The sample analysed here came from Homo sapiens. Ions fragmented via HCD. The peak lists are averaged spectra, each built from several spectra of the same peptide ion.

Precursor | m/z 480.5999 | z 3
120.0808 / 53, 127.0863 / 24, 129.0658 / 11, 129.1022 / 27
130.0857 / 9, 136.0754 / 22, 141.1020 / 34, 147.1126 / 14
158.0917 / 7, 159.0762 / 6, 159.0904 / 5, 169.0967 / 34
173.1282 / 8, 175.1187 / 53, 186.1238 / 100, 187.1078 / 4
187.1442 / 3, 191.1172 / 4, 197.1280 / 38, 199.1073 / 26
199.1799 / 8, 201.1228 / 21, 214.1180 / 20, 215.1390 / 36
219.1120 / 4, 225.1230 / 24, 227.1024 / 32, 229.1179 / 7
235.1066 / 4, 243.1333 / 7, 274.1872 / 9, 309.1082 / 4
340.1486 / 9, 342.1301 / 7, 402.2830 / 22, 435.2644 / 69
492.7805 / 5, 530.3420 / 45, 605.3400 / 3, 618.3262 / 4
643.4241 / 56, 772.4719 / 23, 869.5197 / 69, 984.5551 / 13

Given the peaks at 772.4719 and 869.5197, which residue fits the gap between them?
Observed difference: 97.0478. Matching residue: proline (P). Residue mass: 97.0528.

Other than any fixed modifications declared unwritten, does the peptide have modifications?
None to report.

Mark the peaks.
158.09	y1-NH3
175.12	y1
186.12	a2
199.11	int(PE-CO)
201.12	int(VE-CO)
214.12	b2
215.14	int(EL-CO)
225.12	int(EL-H2O)
227.10	int(PE)
229.12	int(VE)
243.13	int(EL)
274.19	y2
342.13	int(DPE)
402.28	y3
435.26	y7^2+
492.78	y8^2+
530.34	y4
643.42	y5
772.47	y6
869.52	y7
984.56	y8

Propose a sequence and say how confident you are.
NVELDPEIQKVR (confidence 99%)

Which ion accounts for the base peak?
Peak m/z 186.1238 -> a2: the first 2 residues (NV), charge 1+, minus CO.